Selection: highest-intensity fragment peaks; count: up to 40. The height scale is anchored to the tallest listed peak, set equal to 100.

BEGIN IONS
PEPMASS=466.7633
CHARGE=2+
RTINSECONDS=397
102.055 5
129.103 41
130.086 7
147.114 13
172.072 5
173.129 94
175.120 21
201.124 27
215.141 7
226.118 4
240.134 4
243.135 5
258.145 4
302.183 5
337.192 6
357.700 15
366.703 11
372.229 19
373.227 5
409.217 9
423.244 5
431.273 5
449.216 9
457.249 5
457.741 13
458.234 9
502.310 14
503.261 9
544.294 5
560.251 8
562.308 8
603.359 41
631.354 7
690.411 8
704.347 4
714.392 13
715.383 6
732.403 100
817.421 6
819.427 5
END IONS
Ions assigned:
y6	732.403
a2	173.129
y5	603.359
b2	201.124
y1	175.120
y6-H2O²⁺	357.700
y4	502.310
y6-H2O	714.392
y6²⁺	366.703
internal IE-CO	215.141
y7²⁺	423.244
imm. E	102.055
y3	431.273
internal IE	243.135
y5²⁺	302.183
ID: SIETAQKR
Assignment confidence: near certain, 99%
Mods: none; Calculated monoisotopic mass: 931.5087 Da; Precursor mass error: +3.6 ppm; Explained intensity: 63%; Backbone bonds with an ion: 6 of 7; Source protein: Protein translocase subunit SecA (secA, A0A1M6BYY3); Neutral mass: 931.512 Da; Stretches of unproven order: Q6-K7

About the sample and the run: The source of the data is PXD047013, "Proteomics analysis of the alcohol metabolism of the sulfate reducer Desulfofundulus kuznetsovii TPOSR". The sample was prepared from Desulfofundulus sp. TPOSR. Experimental condition: strain: TPOSR (DSM 110707); genome: GCF_011393055.1; material: cells; treatment: lactate (20 mM) as electron donor; time: mid-exponential phase. Cleavage enzyme: trypsin. Acquisition: HCD on Orbitrap Exploris 480.